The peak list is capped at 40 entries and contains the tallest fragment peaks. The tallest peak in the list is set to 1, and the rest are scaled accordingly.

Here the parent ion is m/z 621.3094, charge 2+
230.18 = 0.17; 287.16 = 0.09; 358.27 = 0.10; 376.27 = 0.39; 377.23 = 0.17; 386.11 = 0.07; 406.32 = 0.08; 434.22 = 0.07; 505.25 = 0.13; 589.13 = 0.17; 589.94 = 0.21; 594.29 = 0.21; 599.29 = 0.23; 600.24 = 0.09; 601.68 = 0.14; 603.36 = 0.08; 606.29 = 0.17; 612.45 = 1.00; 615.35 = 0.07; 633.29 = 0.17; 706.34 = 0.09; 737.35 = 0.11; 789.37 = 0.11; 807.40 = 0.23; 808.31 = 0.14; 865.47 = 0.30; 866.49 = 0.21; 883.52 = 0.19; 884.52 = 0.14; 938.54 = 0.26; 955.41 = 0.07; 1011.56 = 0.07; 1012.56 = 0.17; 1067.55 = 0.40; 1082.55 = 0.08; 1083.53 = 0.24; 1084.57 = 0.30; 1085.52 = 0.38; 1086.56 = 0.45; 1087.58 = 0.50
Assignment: [TMT6plex]-GFANSTMER (99%)
Molecular formula: C49[13C]4H85N14[15N]O17S | Mass error: -2.5 ppm | Bond coverage: 7 of 8 | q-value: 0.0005 | Protein: Fatty acid synthase (Fasn, P12785) | Location: 2029-2037 | Measured neutral mass: 1240.604 Da | Termini: one end was not made by the enzyme | Order taken from the database: N4-S5
Peak labels:
p-H2O^2 612.45
b8 1067.55
b7 938.54
b6 807.40
y5-NH3 606.29
b3 505.25
b6-H2O 789.37
y6 737.35
b5 706.34
b1 287.16
a2 406.32
y8 955.41
b2 434.22

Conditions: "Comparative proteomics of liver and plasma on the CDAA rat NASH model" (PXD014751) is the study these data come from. Taxon: Rattus norvegicus. Experimental condition: strain: Han Wistar (RjHan:WI); time: 12 weeks on diet; diet: CDAA and CSAA animals mixed in one TMT plex. Digestion of the proteins employed trypsin. Instrument: Orbitrap Fusion Lumos; fragmentation: CID. Fragment m/z values are accurate only to about 0.5.